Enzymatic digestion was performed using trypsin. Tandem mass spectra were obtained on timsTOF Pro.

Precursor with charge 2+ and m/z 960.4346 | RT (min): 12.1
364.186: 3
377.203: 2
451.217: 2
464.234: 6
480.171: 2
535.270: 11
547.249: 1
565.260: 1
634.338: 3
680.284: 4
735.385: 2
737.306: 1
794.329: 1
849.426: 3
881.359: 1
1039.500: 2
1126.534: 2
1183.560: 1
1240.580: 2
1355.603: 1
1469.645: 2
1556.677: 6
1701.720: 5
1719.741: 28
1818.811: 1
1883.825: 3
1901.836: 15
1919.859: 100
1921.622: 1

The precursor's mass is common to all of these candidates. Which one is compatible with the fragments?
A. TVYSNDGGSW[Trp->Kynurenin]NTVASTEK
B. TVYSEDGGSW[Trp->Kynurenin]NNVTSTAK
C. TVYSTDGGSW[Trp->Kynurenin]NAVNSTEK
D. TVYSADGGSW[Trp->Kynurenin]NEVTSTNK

A fits best. Ion matches (b and y): 22 for A, 6 for B, 8 for C and 6 for D.

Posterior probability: 0.90
Assignments: 364.186 is b3, 377.203 is y3, 451.217 is b4, 464.234 is y4, 480.171 is internal YSND, 535.270 is y5, 547.249 is b5-18, 565.260 is b5, 634.338 is y6, 680.284 is b6, 735.385 is y7, 737.306 is b7, 794.329 is b8, 849.426 is y8, 881.359 is b9, 1039.500 is y9, 1126.534 is y10, 1183.560 is y11, 1240.580 is y12, 1355.603 is y13, 1469.645 is y14, 1556.677 is y15, 1701.720 is y16-18, 1719.741 is y16, 1818.811 is y17, 1919.859 is p